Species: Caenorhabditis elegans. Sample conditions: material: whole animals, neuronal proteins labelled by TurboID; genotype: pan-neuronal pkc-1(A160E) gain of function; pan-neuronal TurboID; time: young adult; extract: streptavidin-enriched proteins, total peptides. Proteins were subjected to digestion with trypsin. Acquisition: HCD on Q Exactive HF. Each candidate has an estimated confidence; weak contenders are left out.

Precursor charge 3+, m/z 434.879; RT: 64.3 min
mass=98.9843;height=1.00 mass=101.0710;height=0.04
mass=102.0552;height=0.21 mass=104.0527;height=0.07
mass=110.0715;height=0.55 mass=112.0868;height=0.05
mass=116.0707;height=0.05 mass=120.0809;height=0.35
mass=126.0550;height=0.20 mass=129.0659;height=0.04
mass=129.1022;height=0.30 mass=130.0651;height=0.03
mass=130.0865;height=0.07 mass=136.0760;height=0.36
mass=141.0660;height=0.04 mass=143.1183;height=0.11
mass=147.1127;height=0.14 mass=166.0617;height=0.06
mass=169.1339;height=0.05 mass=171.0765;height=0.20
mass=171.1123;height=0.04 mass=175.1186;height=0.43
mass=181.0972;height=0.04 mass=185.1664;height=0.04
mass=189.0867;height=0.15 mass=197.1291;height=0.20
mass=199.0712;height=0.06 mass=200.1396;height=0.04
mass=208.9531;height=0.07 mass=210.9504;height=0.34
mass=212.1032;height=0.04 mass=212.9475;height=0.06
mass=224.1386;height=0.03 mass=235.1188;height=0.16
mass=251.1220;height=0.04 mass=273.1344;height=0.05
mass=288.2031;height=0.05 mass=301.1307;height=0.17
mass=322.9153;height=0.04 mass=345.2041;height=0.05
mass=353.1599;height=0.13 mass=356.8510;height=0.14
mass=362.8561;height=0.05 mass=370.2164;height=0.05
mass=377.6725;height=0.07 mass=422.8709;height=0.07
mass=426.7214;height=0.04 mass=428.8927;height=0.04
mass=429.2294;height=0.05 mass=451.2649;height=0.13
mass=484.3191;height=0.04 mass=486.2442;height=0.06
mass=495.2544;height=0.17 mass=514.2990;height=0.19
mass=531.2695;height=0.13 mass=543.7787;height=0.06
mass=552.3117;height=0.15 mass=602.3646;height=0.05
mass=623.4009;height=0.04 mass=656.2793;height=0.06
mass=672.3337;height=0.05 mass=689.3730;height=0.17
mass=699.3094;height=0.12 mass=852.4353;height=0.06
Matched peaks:
* 102.0552 = a1
* 110.0715 = imm. H
* 112.0868 = imm. R-NH3
* 136.0760 = imm. Y
* 175.1186 = y1
* 189.0867 = a2
* 199.0712 = b2-H2O
* 288.2031 = y2
* 362.8561 = y8 3+
* 426.7214 = y6 2+
* 451.2649 = y3
* 486.2442 = y7-H2O 2+
* 495.2544 = y7 2+
* 543.7787 = y8 2+
* 552.3117 = y4
* 689.3730 = y5
* 852.4353 = y6
Shortlist:
  ESPHYHTYLR (confidence 99%)
Modified residues: none | Bonds covered: 8 of 9 | From protein: Nucleolar protein 16 (CELE_F49E2.5, A0A4V0IKJ7) | Location: 1290-1299 | Species: Caenorhabditis elegans | Precursor neutral mass: 1301.615 Da